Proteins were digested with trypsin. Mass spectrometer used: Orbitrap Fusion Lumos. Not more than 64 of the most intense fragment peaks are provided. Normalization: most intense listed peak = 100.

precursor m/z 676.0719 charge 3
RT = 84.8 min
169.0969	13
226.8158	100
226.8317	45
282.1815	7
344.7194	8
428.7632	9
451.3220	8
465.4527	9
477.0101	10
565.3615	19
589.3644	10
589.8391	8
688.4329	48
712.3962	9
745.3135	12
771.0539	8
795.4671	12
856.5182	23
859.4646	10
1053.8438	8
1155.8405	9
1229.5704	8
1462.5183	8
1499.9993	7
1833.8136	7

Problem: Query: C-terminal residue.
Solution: Lysine (K).

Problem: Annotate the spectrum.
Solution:
- 451.32: y1+ +K[+304.2071]
- 565.36: y2+ +N
- 712.40: y3+ +M[+15.9949]
- 859.46: y4+ +F
- 589.36: b3+ +[+304.2071]-QVG
- 688.43: b4+ +V
- 856.52: b6+ +PA
- 795.47: y4-CH4SO+
- 282.18: int. PAL

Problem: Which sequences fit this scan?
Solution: [+304.2071]-QVGVPALVVFM[+15.9949]NK[+304.2071], 0.99